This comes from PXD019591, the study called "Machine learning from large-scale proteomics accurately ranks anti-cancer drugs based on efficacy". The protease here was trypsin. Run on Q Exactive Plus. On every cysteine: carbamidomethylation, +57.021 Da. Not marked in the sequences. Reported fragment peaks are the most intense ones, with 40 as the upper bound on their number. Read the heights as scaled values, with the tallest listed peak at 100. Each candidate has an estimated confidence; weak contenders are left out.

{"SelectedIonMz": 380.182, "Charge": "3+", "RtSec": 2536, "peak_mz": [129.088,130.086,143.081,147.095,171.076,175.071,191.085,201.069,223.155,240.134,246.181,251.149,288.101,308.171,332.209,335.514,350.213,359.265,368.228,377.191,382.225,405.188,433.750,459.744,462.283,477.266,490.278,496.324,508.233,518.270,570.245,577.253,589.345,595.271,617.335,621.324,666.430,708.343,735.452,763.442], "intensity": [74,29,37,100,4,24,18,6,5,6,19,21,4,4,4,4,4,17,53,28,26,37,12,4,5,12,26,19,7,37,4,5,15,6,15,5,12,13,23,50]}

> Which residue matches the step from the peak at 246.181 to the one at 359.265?
The interval measures 113.084 and matches leucine or isoleucine (L/I), residue mass 113.084.

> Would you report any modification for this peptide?
Yep: phosphorylation on S4.

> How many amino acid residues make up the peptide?
The peptide is 10 residues long.

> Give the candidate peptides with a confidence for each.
{"SSMS(ph)GLHLVK": 0.99}

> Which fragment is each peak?
y7-H3PO4 2+ 368.228
y1-NH3 130.086
b2 175.071
y7-H3PO4 735.452
y4 496.324
y2 246.181
y3 359.265
y8-H3PO4 2+ 433.750
y6 666.430
y9-H3PO4 2+ 477.266
GLH internal 308.171
b3-H2O 288.101

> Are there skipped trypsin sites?
No.

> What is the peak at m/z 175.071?
m/z 175.071 is due to b2, that is, the first 2 residues (SS), charge 1+.